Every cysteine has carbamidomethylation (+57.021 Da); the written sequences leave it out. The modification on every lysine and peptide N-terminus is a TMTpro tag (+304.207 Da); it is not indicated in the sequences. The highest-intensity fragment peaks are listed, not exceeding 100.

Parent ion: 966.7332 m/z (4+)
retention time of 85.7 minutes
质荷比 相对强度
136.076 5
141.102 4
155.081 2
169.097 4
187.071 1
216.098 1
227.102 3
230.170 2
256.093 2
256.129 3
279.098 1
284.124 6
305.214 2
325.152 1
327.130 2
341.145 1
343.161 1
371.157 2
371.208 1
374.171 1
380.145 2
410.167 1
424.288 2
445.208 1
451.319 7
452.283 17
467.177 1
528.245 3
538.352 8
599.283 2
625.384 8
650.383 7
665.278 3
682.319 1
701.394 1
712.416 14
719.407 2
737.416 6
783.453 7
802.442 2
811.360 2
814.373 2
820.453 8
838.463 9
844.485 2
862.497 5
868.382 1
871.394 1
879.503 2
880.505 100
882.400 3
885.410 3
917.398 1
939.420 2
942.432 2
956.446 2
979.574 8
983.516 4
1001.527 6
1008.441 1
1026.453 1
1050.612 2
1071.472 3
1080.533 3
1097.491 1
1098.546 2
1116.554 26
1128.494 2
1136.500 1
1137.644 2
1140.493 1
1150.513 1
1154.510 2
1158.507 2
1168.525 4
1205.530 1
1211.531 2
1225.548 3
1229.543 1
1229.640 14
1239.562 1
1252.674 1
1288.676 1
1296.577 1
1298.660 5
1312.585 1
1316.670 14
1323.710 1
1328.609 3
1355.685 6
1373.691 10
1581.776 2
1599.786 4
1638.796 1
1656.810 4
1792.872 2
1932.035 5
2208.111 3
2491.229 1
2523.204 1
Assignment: FPTSTYDLSGPEGPGPFEASQAADSAVPASSSK [confident]
Modified residues: only the fixed ones
Precursor mass error: +0.1 ppm
Explained intensity: 82%
Bonds covered: 22 of 32
Observed mass: 3862.904 Da
Stretches of unproven order: P2-T3, P11-E12, P14-A22
Peak assignments:
136.076	immonium Y
141.102	int(PA-CO)
155.081	int(GP)
169.097	int(PA)
187.071	int(EG)
216.098	int(SQ)
227.102	int(PE)
256.129	int(PAS)
279.098	int(YD)
284.124	int(GPE)
305.214	whole tag
341.145	int(GPEG)
343.161	int(PASS)
371.157	int(SGPE)
374.171	int(PFE)
380.145	int(TYD)
424.288	a1
445.208	int(PFEA)
451.319	y1
452.283	b1
467.177	int(STYD)
528.245	int(PGPFE)
538.352	y2
599.283	int(PGPFEA)
625.384	y3
650.383	b3
665.278	int(PTSTYD)
712.416	y4
719.407	b4-H2O
737.416	b4
783.453	y5
820.453	b5-H2O
838.463	b5
862.497	y6-H2O
880.505	y6
979.574	y7
983.516	b6-H2O
1001.527	b6
1050.612	y8
1098.546	b7-H2O
1116.554	b7
1137.644	y9
1229.640	b8
1252.674	y10
1288.676	a9
1298.660	b9-H2O
1316.670	b9
1323.710	y11
1355.685	b10-H2O
1373.691	b10
1581.776	b12-H2O
1599.786	b12
1638.796	b13-H2O
1656.810	b13
1792.872	b15-H2O
2208.111	y20
2491.229	y23
2523.204	b22-H2O

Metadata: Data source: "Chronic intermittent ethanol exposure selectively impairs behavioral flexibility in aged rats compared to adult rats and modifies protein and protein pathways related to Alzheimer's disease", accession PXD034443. The sample material stems from Rattus norvegicus. Proteins were proteolysed with trypsin. MS/MS acquired on Q Exactive HF.